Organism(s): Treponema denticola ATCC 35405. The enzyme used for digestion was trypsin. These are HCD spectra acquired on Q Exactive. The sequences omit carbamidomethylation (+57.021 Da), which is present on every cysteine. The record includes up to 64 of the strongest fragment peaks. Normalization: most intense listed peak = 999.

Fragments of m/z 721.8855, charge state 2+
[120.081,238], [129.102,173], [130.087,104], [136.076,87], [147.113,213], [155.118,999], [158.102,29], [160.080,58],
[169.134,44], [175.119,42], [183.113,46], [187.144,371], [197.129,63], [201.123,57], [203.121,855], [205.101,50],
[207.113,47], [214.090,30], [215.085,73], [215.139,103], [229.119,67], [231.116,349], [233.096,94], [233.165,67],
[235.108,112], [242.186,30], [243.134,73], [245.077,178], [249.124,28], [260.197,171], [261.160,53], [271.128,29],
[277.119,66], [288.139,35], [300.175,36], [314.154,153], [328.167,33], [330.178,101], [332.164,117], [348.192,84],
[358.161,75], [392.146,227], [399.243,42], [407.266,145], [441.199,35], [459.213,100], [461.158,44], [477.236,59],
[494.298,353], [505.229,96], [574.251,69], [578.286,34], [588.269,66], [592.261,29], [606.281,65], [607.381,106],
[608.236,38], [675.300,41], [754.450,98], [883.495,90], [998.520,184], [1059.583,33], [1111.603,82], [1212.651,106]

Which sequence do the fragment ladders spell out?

At charge 2+, a precursor m/z of 721.8855 gives a neutral mass of 1441.756 Da.

In the y series, reading runs from the C-terminus and begins at water plus a proton (19.018):
y1 147.113: +128.095 = K
y2 260.197: +113.084 = L/I
y3 407.266: +147.069 = F
y4 494.298: +87.032 = S
y5 607.381: +113.083 = L/I
y6 754.450: +147.069 = F
y7 883.495: +129.045 = E
y8 998.520: +115.025 = D
y9 1111.603: +113.083 = L/I
y10 1212.651: +101.048 = T
From the last y ion to the intact peptide (MH+): 230.11 = a gap that fits M + V (order open)

b ladder (N-terminus first), start = proton (1.007):
b2 231.116: +230.109 = a gap that fits E + T, or M + V (order open)
b3 332.164: +101.048 = T

Together the steps give (230.109 Da)TLDEFLSFLK, with each open stretch written as its mass. L = Leu or Ile.

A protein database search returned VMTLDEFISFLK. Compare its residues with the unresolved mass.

VM accounts for the 230.109 gap (calc. 230.109).
The peptide's calculated mass is 1441.753 Da.

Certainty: 99%
Ion assignments:
| m/z | ion |
|---|---|
| 203.121 | a2 |
| 187.144 | internal-TL-CO |
| 494.298 | y4 |
| 231.116 | b2 |
| 120.081 | imm F |
| 392.146 | internal-DEF |
| 147.113 | y1 |
| 998.520 | y8 |
| 245.077 | internal-DE |
| 129.102 | y1-H2O |
| 260.197 | y2 |
| 314.154 | b3-H2O |
| 407.266 | y3 |
| 332.164 | b3 |
| 235.108 | internal-SF |
| 607.381 | y5 |
| 1212.651 | y10 |
| 130.087 | y1-NH3 |
| 215.139 | internal-TL |
| 754.450 | y6 |
| 505.229 | internal-LDEF |
| 233.096 | internal-MT |
| 883.495 | y7 |
| 348.192 | internal-FIS |
| 1111.603 | y9 |
| 358.161 | internal-LDE |
| 215.085 | internal-MT-H2O |
| 229.119 | internal-LD |
| 233.165 | internal-FI-CO |
| 277.119 | internal-EF |
| 197.129 | internal-TL-H2O |
| 477.236 | internal-EFIS |
| 201.123 | internal-IS |
| 261.160 | internal-FI |
| 205.101 | internal-MT-CO |
| 207.113 | internal-SF-CO |
| 183.113 | internal-IS-H2O |
| 242.186 | y2-H2O |
| 249.124 | internal-EF-CO |